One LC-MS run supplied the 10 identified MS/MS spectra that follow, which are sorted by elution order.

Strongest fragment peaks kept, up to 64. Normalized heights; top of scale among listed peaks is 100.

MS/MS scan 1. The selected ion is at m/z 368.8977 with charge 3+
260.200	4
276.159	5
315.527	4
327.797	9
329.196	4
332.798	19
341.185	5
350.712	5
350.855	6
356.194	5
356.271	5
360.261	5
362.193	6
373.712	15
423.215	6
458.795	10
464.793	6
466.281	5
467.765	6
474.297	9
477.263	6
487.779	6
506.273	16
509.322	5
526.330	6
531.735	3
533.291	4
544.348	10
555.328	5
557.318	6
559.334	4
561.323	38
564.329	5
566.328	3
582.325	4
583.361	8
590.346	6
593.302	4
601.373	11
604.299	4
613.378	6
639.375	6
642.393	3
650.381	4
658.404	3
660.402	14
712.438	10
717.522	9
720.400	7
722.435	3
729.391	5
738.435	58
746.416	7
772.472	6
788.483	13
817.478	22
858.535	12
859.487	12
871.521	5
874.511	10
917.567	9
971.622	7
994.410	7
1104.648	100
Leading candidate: STKKVSDVLK
Match confidence: 99%
Close rivals: n/a
Molecular formula: C48H89N13O16
Matched peaks: 260.20 is y2, 356.27 is internal KKV, 373.71 is b7^2, 458.80 is y8^2, 474.30 is y4, 509.32 is y9^2, 526.33 is b5-18, 544.35 is b5, 561.32 is y5, 613.38 is b6-18, 642.39 is y6-18, 660.40 is y6, 729.39 is b7-17, 746.42 is b7, 788.48 is y7

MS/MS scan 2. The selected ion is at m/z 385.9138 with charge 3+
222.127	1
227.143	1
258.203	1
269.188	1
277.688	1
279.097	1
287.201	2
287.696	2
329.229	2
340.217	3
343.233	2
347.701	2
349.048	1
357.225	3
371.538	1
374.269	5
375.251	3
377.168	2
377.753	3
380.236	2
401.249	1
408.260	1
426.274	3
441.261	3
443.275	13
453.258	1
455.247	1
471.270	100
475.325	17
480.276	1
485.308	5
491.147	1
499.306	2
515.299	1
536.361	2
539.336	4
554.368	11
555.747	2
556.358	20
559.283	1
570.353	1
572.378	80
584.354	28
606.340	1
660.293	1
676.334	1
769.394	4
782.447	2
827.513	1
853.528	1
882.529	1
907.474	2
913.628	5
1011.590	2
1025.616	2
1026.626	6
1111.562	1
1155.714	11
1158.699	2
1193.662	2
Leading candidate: RISNLPTVKK
Match confidence: 99%
Close rivals: n/a
Molecular formula: C51H94N16O14
Matched peaks: 277.69 is y5-18^2, 329.23 is a3, 343.23 is y6^2, 357.23 is b3, 374.27 is y3, 380.24 is parent-17^3, 426.27 is internal PTVK, 441.26 is b8^2, 443.28 is a4, 453.26 is b4-18, 471.27 is b4, 475.33 is y4, 554.37 is y5-18, 556.36 is a5, 572.38 is y5, 584.35 is b5, 782.45 is b7, 1155.71 is parent

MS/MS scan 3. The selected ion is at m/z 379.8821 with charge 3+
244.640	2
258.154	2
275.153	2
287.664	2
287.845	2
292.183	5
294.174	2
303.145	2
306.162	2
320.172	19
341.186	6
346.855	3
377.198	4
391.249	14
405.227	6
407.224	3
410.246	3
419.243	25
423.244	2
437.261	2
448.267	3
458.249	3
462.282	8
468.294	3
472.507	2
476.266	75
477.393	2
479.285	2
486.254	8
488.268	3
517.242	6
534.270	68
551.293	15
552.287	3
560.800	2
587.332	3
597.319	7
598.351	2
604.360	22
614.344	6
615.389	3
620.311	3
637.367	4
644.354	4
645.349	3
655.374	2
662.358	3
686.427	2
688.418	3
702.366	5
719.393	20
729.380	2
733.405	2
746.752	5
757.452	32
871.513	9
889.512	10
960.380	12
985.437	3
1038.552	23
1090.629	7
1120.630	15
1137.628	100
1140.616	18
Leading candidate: RYVDKARMV
Match confidence: 99%
Close rivals: n/a
Molecular formula: C49H84N16O13S
Matched peaks: 292.18 is a2, 294.17 is y5-17^2, 303.15 is b2-17, 320.17 is b2, 391.25 is a3, 405.23 is y3, 419.24 is b3, 458.25 is y4-18, 476.27 is y4, 517.24 is b4-17, 534.27 is b4, 587.33 is y5-17, 604.36 is y5, 644.35 is b5-18, 645.35 is b5-17, 662.36 is b5, 702.37 is y6-17, 719.39 is y6, 733.41 is b6, 871.51 is b7-18, 889.51 is b7, 1137.63 is parent

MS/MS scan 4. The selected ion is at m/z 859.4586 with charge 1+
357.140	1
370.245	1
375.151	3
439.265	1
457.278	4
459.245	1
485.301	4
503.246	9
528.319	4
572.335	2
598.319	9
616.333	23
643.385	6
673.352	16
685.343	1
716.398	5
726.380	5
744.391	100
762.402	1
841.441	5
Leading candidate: SEASKLGAP
Match confidence: 99%
Close rivals: n/a
Molecular formula: C36H62N10O14
Matched peaks: 357.14 is b4-18, 370.25 is internal KLGA, 375.15 is b4, 485.30 is y5, 503.25 is b5, 572.34 is y6, 598.32 is b6-18, 616.33 is b6, 643.39 is y7, 673.35 is b7, 716.40 is a8, 726.38 is b8-18, 744.39 is b8, 841.44 is parent-18

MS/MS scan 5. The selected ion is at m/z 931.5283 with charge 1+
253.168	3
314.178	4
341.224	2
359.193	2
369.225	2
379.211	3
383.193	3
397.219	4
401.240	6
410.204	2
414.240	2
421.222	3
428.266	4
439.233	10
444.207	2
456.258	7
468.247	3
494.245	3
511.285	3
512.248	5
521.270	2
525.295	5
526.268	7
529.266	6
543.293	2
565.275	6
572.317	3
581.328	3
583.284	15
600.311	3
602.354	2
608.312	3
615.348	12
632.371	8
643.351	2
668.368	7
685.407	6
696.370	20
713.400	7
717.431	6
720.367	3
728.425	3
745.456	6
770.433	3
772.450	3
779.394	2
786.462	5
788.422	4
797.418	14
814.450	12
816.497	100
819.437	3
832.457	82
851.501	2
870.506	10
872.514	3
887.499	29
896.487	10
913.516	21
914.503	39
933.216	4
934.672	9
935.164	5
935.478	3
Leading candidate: DALRSGLTV
Match confidence: 99%
Close rivals: n/a
Molecular formula: C39H70N12O14
Matched peaks: 359.19 is internal SGLT, 428.27 is a4, 439.23 is b4-17, 456.26 is b4, 525.30 is b5-18, 526.27 is b5-17, 543.29 is b5, 572.32 is a6, 583.28 is b6-17, 600.31 is b6, 615.35 is y6-17, 632.37 is y6, 685.41 is a7, 696.37 is b7-17, 713.40 is b7, 728.43 is y7-17, 745.46 is y7, 797.42 is b8-17, 814.45 is b8, 816.50 is y8, 913.52 is parent-18, 914.50 is parent-17

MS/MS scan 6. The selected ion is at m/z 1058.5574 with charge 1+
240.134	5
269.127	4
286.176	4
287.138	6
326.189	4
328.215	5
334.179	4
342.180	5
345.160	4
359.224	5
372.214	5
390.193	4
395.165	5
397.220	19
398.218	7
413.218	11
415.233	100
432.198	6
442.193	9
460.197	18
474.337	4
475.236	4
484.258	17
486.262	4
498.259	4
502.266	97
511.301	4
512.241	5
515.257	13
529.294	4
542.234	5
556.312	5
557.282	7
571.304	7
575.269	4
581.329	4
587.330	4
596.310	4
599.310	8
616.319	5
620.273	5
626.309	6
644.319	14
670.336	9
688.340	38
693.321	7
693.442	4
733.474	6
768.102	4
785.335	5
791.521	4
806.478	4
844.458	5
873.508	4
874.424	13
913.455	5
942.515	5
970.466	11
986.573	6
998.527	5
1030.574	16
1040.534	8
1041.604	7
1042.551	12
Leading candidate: ALWWSPNGK
Match confidence: 99%
Close rivals: n/a
Molecular formula: C51H71N13O12
Matched peaks: 269.13 is internal PNG, 397.22 is y4-18, 398.22 is y4-18 iso1, 415.23 is y4, 442.19 is internal WWS-18, 460.20 is internal WWS, 484.26 is y5-18, 502.27 is y5, 529.29 is a4, 557.28 is b4, 616.32 is a5, 626.31 is b5-18, 644.32 is b5, 670.34 is y6-18, 688.34 is y6, 874.42 is y7, 970.47 is y8-17, 1040.53 is parent-18

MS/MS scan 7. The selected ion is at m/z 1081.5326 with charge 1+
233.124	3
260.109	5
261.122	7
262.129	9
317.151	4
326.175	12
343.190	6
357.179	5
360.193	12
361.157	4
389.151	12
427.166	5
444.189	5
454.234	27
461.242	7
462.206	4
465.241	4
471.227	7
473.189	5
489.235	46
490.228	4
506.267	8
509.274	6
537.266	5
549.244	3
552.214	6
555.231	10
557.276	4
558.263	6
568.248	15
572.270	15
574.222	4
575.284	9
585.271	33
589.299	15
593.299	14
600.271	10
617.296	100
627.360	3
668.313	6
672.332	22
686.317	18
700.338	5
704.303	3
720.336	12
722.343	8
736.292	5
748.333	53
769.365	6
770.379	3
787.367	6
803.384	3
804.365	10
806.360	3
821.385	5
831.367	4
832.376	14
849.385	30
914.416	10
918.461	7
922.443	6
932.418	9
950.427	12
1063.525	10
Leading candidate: YPVEQMTTI
Match confidence: 99%
Close rivals: n/a
Molecular formula: C48H76N10O16S
Matched peaks: 233.12 is a2, 260.11 is internal QM, 261.12 is b2, 326.18 is internal PVE, 357.18 is internal VEQ, 360.19 is b3, 361.16 is internal QMT, 389.15 is internal EQM, 454.23 is internal PVEQ, 461.24 is a4, 462.21 is internal QMTT, 465.24 is y4, 471.23 is b4-18, 489.24 is b4, 575.28 is y5-18, 585.27 is internal PVEQM, 589.30 is a5, 593.30 is y5, 600.27 is b5-17, 617.30 is b5, 686.32 is internal PVEQMT, 720.34 is a6, 722.34 is y6, 748.33 is b6, 803.38 is y7-18, 821.39 is a7, 831.37 is b7-18, 849.39 is b7, 918.46 is y8, 922.44 is a8, 932.42 is b8-18, 950.43 is b8, 1063.53 is parent-18

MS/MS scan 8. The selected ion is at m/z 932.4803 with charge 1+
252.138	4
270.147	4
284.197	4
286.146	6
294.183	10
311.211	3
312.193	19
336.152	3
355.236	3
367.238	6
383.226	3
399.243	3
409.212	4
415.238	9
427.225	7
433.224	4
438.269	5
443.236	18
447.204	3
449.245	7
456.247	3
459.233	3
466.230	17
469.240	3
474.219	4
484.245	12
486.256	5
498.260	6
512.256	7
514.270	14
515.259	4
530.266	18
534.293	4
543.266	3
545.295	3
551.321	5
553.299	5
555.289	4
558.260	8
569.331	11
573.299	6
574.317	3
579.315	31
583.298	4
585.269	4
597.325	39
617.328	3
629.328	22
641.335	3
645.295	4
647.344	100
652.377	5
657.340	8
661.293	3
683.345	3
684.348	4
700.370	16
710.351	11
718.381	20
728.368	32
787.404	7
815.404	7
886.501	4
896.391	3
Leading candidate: DVAPTLMSV
Match confidence: 99%
Close rivals: n/a
Molecular formula: C40H69N9O14S
Matched peaks: 252.14 is internal APT-18, 270.15 is internal APT, 286.15 is b3, 294.18 is internal PTL-18, 312.19 is internal PTL, 336.15 is y3, 383.23 is internal APTL, 443.24 is internal PTLM, 449.25 is y4, 456.25 is a5, 466.23 is b5-18, 484.25 is b5, 530.27 is internal PTLMS, 569.33 is a6, 579.32 is b6-18, 597.33 is b6, 629.33 is y6-18, 647.34 is y6, 700.37 is y7-18, 710.35 is b7-18, 718.38 is y7, 728.37 is b7, 787.40 is a8, 815.40 is b8

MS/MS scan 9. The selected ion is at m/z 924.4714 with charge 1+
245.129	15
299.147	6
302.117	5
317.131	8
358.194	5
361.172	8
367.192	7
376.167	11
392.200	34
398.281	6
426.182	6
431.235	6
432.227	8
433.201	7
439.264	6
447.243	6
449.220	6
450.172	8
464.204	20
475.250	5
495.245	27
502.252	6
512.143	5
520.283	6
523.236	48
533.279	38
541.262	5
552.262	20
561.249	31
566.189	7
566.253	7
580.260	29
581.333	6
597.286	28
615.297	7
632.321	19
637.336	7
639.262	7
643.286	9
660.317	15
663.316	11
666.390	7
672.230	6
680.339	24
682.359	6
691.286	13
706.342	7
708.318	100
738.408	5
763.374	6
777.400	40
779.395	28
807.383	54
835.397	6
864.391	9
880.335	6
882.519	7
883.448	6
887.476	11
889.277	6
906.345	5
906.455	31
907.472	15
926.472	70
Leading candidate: FPFMGQVV
Match confidence: 99%
Close rivals: n/a
Molecular formula: C45H65N9O10S
Matched peaks: 245.13 is b2, 317.13 is internal MGQ, 376.17 is internal PFM, 392.20 is b3, 464.20 is internal FMGQ, 495.25 is a4, 523.24 is b4, 533.28 is y5, 552.26 is a5, 561.25 is internal PFMGQ, 580.26 is b5, 660.32 is internal PFMGQV, 663.32 is y6-17, 680.34 is y6, 691.29 is b6-17, 708.32 is b6, 777.40 is y7, 779.40 is a7, 807.38 is b7, 906.46 is parent-18, 907.47 is parent-18 iso1

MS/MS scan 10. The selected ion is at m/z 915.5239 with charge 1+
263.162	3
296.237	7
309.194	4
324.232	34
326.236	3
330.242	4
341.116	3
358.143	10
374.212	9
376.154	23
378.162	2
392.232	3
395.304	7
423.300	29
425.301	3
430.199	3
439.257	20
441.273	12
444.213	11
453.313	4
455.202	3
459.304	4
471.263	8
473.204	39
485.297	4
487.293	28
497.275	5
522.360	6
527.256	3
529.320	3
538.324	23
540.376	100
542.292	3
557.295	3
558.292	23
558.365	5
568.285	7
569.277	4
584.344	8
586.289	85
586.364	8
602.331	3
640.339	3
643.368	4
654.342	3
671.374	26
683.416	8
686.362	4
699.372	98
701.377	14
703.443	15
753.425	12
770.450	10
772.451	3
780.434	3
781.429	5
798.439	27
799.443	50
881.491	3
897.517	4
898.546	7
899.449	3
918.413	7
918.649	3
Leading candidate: DPYPLLVV
Match confidence: 99%
Close rivals: n/a
Molecular formula: C45H70N8O12
Matched peaks: 324.23 is internal PLL, 330.24 is y3, 374.21 is internal YPL, 376.15 is b3, 423.30 is internal PLLV, 455.20 is b4-18, 471.26 is internal PYPL, 473.20 is b4, 487.29 is internal YPLL, 540.38 is y5, 558.29 is a5, 568.29 is b5-18, 584.34 is internal PYPLL, 586.29 is b5, 671.37 is a6, 683.42 is internal PYPLLV, 699.37 is b6, 703.44 is y6, 770.45 is a7, 780.43 is b7-18, 798.44 is b7, 897.52 is parent-18

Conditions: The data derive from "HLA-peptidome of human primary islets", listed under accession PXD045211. The specimen is from Homo sapiens. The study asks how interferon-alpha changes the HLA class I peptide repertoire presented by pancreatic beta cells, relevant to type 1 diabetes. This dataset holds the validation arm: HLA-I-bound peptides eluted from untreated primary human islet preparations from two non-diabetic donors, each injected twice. Islets lysed by bead beating in IGEPAL buffer; HLA-I complexes immunoprecipitated with W6/32 beads, peptides acid-eluted, 5 kDa filtered, C18 cleaned; nanoElute Aurora C18 60 min gradient on timsTOF SCP, DDA-PASEF. Recorded for this sample: material: pancreatic islets; clinical group: non-diabetic donor; treatment: none (untreated); extract: HLA class I-bound peptides (W6/32 immunoprecipitation). No digest: the peptides were measured without adding a protease. Measured on timsTOF SCP.